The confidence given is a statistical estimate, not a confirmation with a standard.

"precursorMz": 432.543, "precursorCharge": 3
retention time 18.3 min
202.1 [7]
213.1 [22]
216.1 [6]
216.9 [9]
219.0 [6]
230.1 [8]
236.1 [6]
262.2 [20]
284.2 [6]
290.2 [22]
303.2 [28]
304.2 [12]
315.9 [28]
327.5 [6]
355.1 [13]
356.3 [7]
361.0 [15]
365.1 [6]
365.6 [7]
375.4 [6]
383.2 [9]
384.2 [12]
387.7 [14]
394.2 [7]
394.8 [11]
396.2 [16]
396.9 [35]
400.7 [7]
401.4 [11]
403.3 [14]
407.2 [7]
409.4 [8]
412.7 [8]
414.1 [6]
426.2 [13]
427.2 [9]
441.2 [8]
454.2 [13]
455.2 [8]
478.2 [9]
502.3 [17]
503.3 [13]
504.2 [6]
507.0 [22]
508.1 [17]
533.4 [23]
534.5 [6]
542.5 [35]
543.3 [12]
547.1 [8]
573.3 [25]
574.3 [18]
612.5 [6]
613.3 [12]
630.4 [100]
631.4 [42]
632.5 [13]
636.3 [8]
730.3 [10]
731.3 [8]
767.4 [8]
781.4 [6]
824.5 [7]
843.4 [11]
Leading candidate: DPAGMGHPTEKR, very strong, 99%
Modified residues: none
Calculated mass: 1294.6088 Da
Matched intensity: 43%
Measured neutral mass: 1294.607 Da
What each peak is:
213.1  b2
216.9  y3²⁺
284.2  b3
303.2  y2
315.9  y5²⁺
384.2  y6²⁺
412.7  y7²⁺
454.2  b5-H2O
478.2  y8²⁺
507.0  y9²⁺
533.4  y4
534.5  y4 isotope
542.5  y10²⁺
613.3  y5-NH3
630.4  y5
631.4  y5 isotope
767.4  y6
824.5  y7

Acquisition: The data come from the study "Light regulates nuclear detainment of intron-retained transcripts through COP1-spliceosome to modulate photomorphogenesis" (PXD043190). The sample comes from Arabidopsis thaliana. Conditions of this sample: genotype: DCS5 overexpression (YFP tag); treatment: immunoprecipitation bait DCS5 (YFP tag). The proteins underwent trypsin digestion. Instrument: Orbitrap Fusion, HCD. Fragments were measured at unit resolution, so match them within 0.5 m/z.